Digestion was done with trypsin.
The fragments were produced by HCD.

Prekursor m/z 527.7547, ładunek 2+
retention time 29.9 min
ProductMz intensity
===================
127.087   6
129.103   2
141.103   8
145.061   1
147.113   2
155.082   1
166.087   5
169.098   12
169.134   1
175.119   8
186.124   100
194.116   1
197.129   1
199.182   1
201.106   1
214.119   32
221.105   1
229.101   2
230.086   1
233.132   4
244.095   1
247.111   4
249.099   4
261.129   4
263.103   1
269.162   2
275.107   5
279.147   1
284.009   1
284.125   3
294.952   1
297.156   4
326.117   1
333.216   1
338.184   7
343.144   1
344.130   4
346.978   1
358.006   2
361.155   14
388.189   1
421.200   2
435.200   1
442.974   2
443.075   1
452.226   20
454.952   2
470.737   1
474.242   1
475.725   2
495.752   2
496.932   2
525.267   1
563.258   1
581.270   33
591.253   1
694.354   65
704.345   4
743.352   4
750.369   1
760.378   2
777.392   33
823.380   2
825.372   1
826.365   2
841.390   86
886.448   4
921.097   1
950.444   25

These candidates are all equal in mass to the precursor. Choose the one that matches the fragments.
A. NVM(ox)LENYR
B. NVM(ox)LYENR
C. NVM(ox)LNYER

Answer: A, NVM(ox)LENYR.

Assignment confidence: 99%
Ion assignments: 175.119 = y1; 338.184 = y2; 452.226 = y3; 581.270 = y4; 694.354 = y5; 841.390 = y6; 421.200 = y6 2+; 470.737 = y7 2+; 214.119 = b2; 361.155 = b3; 474.242 = b4; 435.200 = y3-NH3; 563.258 = y4-H2O; 777.392 = y6-CH4SO; 823.380 = y6-H2O; 297.156 = b3-CH4SO; 343.144 = b3-H2O; 344.130 = b3-NH3; 186.124 = a2; 495.752 = p-CH4SO 2+; 233.132 = internal-M(ox)L-CO; 244.095 = internal-EN; 247.111 = internal-VM(ox); 261.129 = internal-M(ox)L